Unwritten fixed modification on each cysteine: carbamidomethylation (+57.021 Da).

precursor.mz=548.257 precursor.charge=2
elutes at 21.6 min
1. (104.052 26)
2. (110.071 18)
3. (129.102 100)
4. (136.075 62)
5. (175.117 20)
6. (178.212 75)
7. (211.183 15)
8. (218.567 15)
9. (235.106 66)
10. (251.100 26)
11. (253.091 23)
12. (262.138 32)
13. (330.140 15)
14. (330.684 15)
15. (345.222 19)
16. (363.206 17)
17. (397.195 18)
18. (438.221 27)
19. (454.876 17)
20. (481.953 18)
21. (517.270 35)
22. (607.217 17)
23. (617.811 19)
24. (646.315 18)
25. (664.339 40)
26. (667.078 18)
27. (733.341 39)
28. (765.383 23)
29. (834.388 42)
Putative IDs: {"SDQTFGDAVR": "99%"}
PTMs: none | Calculated mass: 1094.4993 Da | Matched intensity: 19% | Cleavages seen: 5 of 9 | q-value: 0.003
Annotation: {"175.12": "y1", "345.22": "y3", "438.22": "y8-H2O^2", "517.27": "y5", "664.34": "y6", "765.38": "y7"}

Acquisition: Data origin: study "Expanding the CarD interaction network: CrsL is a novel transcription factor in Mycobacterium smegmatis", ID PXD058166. Species of origin: Mycolicibacterium smegmatis. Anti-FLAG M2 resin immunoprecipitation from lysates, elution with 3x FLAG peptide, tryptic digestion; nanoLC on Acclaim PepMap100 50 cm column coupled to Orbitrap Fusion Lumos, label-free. Protein digestion was performed with trypsin. The fragmentation method was HCD, and the measurements were made on Orbitrap Fusion Lumos.